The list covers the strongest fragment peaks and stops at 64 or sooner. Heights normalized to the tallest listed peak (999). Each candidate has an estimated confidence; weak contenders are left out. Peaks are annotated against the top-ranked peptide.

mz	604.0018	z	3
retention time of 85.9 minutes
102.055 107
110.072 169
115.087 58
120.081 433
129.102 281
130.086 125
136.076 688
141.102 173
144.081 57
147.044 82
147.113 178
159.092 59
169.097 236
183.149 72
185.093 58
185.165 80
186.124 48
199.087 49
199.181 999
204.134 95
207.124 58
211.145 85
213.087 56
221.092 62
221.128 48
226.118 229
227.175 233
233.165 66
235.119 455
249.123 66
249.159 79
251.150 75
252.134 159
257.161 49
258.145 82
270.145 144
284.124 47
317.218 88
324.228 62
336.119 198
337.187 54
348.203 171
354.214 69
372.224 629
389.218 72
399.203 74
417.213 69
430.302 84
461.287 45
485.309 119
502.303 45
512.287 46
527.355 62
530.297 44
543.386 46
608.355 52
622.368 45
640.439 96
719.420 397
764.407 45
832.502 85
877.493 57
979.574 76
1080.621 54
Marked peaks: 147.11 = y1 | 372.22 = y3 | 485.31 = y4 | 622.37 = y5 | 719.42 = y6 | 832.50 = y7 | 979.57 = y8 | 1080.62 = y9 | 227.18 = b2 | 129.10 = y1-H2O | 130.09 = y1-NH3 | 257.16 = y2-H2O | 258.15 = y2-NH3 | 354.21 = y3-H2O | 199.18 = a2 | 141.10 = internal PA-CO | 169.10 = internal PA | 183.15 = internal LP-CO | 185.09 = internal DP-CO | 207.12 = internal PH-CO | 211.15 = internal LP | 213.09 = internal DP | 221.09 = internal YG | 221.13 = internal TF-CO | 226.12 = internal PQ | 235.12 = internal PH | 249.12 = internal TF | 251.15 = internal HL | 252.13 = internal PAT-H2O | 270.15 = internal PAT | 284.12 = internal DPA | 336.12 = internal YGD | 348.20 = internal LPH | 417.21 = internal PATF | 461.29 = internal LPHL | 530.30 = internal PATFL | 110.07 = imm H | 120.08 = imm F | 136.08 = imm Y
Proposed sequence: IIYGDPATFLPHLPQK - very high, 99%
Monoisotopic mass: 1808.9825 Da
Error: +0.6 ppm
Bond coverage: 9 of 15
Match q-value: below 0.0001
Observed mass: 1808.984 Da

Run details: The sample comes from Mus musculus. Sample details: fraction: SAX fraction pH 3. Proteins were digested with trypsin. Note that fragmentation was by HCD.